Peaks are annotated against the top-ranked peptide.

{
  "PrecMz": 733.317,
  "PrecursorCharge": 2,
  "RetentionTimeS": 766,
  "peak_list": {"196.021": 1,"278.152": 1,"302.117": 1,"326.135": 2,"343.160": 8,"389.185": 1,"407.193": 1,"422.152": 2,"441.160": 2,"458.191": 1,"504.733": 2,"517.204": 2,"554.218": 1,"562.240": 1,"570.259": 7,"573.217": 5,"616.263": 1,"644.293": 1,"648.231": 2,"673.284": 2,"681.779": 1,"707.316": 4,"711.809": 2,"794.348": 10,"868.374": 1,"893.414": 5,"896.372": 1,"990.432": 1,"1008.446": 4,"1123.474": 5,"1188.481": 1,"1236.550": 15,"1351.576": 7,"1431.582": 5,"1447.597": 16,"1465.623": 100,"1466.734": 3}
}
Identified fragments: 278.152 = y2 +MK; 407.193 = y3 +E; 570.259 = y4 +Y; 707.316 = y5 +H; 794.348 = y6 +S; 893.414 = y7 +V; 1008.446 = y8 +D; 504.733 = y8(2+); 1123.474 = y9 +D; 562.240 = y9(2+); 1236.550 = y10 +L; 1351.576 = y11 +D; 343.160 = b3 +NDL; 458.191 = b4 +D; 573.217 = b5 +D; 896.372 = b8 +VSH; 1188.481 = b10 +YE; 389.185 = y3-H2O; 990.432 = y8-H2O; 326.135 = b3-NH3; 441.160 = b4-NH3; 868.374 = a8; 1465.623 = parent; 517.204 = int SHYE
Matches:
1. NDLDDVSHYEMK, probability 99%
Theoretical neutral mass: 1464.6191 Da | Matched intensity: 83% | Protein match: High-affinity glutamine permease (GNP1, P48813) | Protein positions: 23-34 | Taxon: Saccharomyces cerevisiae | Measured neutral mass: 1464.619 Da | Order taken from the database: M11-K12

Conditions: The sample analysed here came from Saccharomyces cerevisiae. The sample: strain: BY4741; material: isolated vacuoles; genotype: vps35 deletion; time: stationary phase. Enzyme used for proteolysis: trypsin. Measured on timsTOF Pro.